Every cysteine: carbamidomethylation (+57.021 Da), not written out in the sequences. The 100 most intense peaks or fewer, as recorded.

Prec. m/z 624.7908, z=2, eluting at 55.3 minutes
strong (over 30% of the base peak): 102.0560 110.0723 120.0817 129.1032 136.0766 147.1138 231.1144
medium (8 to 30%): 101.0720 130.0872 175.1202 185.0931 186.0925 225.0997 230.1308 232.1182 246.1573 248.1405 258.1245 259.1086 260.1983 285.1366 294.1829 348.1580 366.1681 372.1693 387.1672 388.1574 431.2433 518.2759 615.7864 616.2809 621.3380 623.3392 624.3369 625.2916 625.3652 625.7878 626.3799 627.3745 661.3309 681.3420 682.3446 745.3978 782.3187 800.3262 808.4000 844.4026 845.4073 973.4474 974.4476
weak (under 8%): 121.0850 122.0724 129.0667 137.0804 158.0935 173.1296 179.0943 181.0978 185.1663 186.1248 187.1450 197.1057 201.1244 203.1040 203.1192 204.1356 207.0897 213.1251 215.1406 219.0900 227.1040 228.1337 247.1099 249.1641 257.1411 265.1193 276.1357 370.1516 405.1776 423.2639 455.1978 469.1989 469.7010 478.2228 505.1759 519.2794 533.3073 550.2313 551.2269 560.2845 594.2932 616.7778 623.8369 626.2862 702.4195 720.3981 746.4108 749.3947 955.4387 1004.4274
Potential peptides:
1. QFEYYSHFK, probability 99%
Mods: none | Chemical formula: C61H77N13O16 | Calculated monoisotopic mass: 1247.5611 Da | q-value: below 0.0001
Peak annotations: y1+ at 147.1138 | y2+ at 294.1829 | y3+ at 431.2433 | y4+ at 518.2759 | y5+ at 681.3420 | y6+ at 844.4026 | y7+ at 973.4474 | b2+ at 276.1357 | b3+ at 405.1776 | y1-H2O+ at 129.1032 | y1-NH3+ at 130.0872 | y7-H2O+ at 955.4387 | y7-H2O++ at 478.2228 | b2-H2O+ at 258.1245 | b2-NH3+ at 259.1086 | b3-H2O+ at 387.1672 | b4-H2O+ at 550.2313 | b6-H2O+ at 800.3262 | b7-H2O++ at 469.1989 | a1+ at 101.0720 | a2+ at 248.1405 | prec-H2O++ at 615.7864 | internal SH-CO at 197.1057 | internal SH-H2O at 207.0897 | internal SH at 225.0997 | internal HF-CO at 257.1411 | internal HF at 285.1366 | internal SHF at 372.1693 | internal YYSH at 551.2269 | imm(E) at 102.0560 | imm(H) at 110.0723 | imm(F) at 120.0817 | imm(Y) at 136.0766 | imm(F) isotope at 121.0850 | imm(Y) isotope at 137.0804 | b7-H2O++ isotope at 469.7010 | y4+ isotope at 519.2794 | y5+ isotope at 682.3446 | y6+ isotope at 845.4073 | y7+ isotope at 974.4476

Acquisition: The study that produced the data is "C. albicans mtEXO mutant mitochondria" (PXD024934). The biological material was derived from Candida albicans. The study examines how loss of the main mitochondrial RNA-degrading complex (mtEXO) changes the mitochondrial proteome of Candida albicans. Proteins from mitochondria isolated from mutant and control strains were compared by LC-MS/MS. The sample: material: isolated mitochondria; extract: FASP trypsin digest. The sample was digested using trypsin. Tandem mass spectra were obtained on LTQ Orbitrap Elite by means of HCD fragmentation.